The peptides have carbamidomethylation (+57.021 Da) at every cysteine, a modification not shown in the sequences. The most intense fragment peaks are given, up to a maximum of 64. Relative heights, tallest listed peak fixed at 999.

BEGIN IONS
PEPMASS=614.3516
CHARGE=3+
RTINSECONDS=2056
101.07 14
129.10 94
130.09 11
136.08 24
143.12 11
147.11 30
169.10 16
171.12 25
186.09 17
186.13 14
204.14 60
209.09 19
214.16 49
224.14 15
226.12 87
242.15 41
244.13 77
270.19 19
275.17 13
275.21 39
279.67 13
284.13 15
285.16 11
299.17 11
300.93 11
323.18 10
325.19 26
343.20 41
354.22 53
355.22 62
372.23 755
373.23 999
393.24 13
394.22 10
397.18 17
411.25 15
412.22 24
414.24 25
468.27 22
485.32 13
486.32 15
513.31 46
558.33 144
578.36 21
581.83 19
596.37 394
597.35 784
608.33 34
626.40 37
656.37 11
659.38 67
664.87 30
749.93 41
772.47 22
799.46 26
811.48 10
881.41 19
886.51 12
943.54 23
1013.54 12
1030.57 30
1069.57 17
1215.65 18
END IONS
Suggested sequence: DKVAVIGQSGNLTPADKK
Estimated confidence: high
Monoisotopic mass: 1840.0054 Da | Explained intensity: 40% | Cleavages seen: 13 of 17 | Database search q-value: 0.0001 | Order not shown by the fragments: D1-K2, G7-Q8, P14-D16
Matched peaks: immonium Q (101.07) | y1-H2O (129.10) | y1-NH3 (130.09) | y1 (147.11) | b2-H2O (226.12) | b2 (244.13) | internal-VAV (270.19) | y2 (275.21) | y5++ (279.67) | internal-PAD (284.13) | internal-GNL (285.16) | internal-IGQ (299.17) | b3-H2O (325.19) | b3 (343.20) | y3-H2O (372.23) | internal-PADK (412.22) | b4 (414.24) | b5 (513.31) | y5 (558.33) | y12++ (608.33) | b6 (626.40) | y6 (659.38) | y13++ (664.87) | y15++ (749.93) | y7 (772.47) | y16++ (799.46) | b8 (811.48) | y8 (886.51) | y9 (943.54) | y10-NH3 (1013.54) | y10 (1030.57) | b11 (1069.57) | y12 (1215.65)

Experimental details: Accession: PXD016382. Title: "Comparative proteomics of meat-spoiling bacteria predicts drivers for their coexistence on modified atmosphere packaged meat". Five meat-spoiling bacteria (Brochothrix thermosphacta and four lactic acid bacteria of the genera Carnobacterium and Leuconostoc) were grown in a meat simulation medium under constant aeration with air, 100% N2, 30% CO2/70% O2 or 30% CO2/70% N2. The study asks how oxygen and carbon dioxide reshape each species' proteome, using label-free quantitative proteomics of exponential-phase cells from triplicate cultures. Experimental condition: material: bacterial cells; medium: meat simulation medium; time: exponential growth phase. Protease: trypsin. Instrument = Q Exactive HF-X; fragmentation = HCD.